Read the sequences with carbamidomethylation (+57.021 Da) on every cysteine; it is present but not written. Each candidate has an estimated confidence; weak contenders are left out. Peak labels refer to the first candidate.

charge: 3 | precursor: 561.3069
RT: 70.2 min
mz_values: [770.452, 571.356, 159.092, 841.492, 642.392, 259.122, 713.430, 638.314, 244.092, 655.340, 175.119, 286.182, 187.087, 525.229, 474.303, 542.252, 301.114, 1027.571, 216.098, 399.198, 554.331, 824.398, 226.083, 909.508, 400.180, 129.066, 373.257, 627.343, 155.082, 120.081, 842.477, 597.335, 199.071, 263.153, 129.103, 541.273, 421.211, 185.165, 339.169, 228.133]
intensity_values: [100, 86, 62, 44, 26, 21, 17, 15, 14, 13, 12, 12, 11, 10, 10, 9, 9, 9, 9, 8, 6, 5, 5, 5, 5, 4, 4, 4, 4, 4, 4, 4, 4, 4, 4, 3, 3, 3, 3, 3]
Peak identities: y1 at 175.119, y3 at 373.257, y4 at 474.303, y5 at 571.356, y5++ at 286.182, y6 at 642.392, y7 at 713.430, y8 at 770.452, y9 at 841.492, y10 at 1027.571, b2 at 244.092, b3 at 301.114, b4 at 400.180, b6 at 542.252, b7 at 655.340, y5-NH3 at 554.331, b2-H2O at 226.083, b6-NH3 at 525.229, b7-NH3 at 638.314, b8-NH3 at 824.398, a2 at 216.098, a7 at 627.343, int(AG) at 129.066, int(GVA) at 228.133, immonium W at 159.092
Assignment: NEGVAALWAGAAPTVVR
Confidence in the match: secure
PTMs: none | Elemental formula: C75H120N22O22 | Precursor mass error: +2.4 ppm | Matched intensity: 85% | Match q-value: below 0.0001 | From protein: Mitochondrial 2-oxoglutarate/malate carrier protein (SMACR_12602, A0A8S8ZQB5) | Location: 198-214 | Observed mass: 1680.899 Da

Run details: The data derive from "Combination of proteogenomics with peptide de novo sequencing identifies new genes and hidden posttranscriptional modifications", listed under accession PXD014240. The sample analysed here came from Sordaria macrospora. Sample conditions: strain: R19027 (wild type); genotype: wild type; genome: PRJNA391581; material: mycelium; time: 7 days; medium: BMM liquid medium; method: trypsin digestion, pH 8. Cleaved with trypsin.